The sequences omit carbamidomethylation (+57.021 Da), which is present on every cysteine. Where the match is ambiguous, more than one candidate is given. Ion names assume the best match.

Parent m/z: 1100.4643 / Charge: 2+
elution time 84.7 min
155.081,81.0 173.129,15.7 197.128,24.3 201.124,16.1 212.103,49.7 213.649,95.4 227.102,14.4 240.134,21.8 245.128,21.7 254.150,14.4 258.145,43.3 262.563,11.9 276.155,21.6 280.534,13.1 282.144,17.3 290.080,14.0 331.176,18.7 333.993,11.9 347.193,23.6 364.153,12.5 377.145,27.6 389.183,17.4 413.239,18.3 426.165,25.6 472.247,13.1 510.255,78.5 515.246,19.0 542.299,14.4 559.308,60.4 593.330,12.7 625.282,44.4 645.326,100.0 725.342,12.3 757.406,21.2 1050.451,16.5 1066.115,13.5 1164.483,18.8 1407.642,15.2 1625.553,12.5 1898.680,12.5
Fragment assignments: 276.16: y2 | 347.19: y3 | 510.26: y4 | 625.28: y5 | 1050.45: y8 | 1164.48: y9 | 258.15: y2-H2O | 212.10: internal GPG | 364.15: internal YAE | 377.15: internal NDF | 389.18: internal PGFS | 426.17: internal DFY
Top candidate: STGPGFSCEINDFYDYAEK
Conf.: very likely
Modifications: only the fixed ones; Calculated mass: 2198.9103 Da; Precursor error: +1.7 ppm; Share of listed intensity explained: 35%; Order not shown by the fragments: S1-I10, D12-Y14, E18-K19

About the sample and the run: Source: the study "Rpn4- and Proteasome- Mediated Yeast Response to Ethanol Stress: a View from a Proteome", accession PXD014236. Material from Saccharomyces cerevisiae was analysed. Sample conditions: medium: YPD. The proteins had been digested by trypsin. The experiment used Q Exactive HF as its mass spectrometer.